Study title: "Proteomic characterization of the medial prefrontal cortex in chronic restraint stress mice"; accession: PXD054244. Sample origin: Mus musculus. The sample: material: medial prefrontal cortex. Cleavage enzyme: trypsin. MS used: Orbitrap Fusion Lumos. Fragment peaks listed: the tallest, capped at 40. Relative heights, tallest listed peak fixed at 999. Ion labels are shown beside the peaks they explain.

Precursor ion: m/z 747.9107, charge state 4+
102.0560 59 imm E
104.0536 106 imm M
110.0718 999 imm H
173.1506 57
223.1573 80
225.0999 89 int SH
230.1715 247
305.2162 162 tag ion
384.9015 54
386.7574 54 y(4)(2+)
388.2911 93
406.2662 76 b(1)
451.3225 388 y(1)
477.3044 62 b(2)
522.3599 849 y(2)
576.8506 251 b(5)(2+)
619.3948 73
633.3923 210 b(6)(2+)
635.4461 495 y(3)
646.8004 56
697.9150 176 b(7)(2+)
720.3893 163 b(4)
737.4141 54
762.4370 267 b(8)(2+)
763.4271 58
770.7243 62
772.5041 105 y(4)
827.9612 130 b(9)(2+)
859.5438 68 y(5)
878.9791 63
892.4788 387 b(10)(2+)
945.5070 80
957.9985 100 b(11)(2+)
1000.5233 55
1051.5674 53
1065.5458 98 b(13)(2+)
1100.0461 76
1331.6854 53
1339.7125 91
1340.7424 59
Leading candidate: [TMTpro]-TAQDK[TMTpro]IEEMEMTNSHLAK[TMTpro]
Match confidence: confident
Mods: a TMTpro tag on the N-terminus, a TMTpro tag on K5 and a TMTpro tag on K18
Mass error: +8.7 ppm
Share of listed intensity explained: 80%
Backbone bonds with an ion: 15 of 17
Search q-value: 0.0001
From protein: Leucine-rich repeat flightless-interacting protein 2 (Lrrfip2, Q91WK0)
Neutral mass: 2987.614 Da
Order not shown by the fragments: Q3-D4, T12-N13